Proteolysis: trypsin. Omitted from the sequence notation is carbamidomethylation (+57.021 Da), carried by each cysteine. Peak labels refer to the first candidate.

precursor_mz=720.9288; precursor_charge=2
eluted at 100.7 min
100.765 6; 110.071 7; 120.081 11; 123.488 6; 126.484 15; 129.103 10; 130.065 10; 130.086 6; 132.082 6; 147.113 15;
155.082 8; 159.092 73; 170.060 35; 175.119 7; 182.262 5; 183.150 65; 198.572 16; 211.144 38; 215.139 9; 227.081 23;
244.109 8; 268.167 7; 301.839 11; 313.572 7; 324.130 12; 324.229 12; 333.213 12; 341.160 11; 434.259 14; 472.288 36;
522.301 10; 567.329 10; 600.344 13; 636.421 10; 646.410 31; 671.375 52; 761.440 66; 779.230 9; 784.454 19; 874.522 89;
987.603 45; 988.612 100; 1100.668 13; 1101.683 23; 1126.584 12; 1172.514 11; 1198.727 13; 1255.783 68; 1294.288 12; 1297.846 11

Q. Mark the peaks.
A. y_1 +K = 147.113, y_3 +SV = 333.213, y_4 +T = 434.259, y_6 +VL = 646.410, y_7 +D = 761.440, y_8 +I = 874.522, y_9 +L = 987.603, b_2 +WG = 244.109, b_3 +P = 341.160, b_5 +LL = 567.329, y_1-18 = 129.103, y_1-17 = 130.086, internal-GPL = 268.167, internal-PLL = 324.229, W immonium = 159.092

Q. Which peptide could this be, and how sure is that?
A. WGPLLIDVLTSVK (confidence 99%)

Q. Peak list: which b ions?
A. b2, b3 and b5.

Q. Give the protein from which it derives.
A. Sulfite reductase [NADPH] subunit beta (SMACR_07163, A0A8S8ZTY8), residues 397 to 409.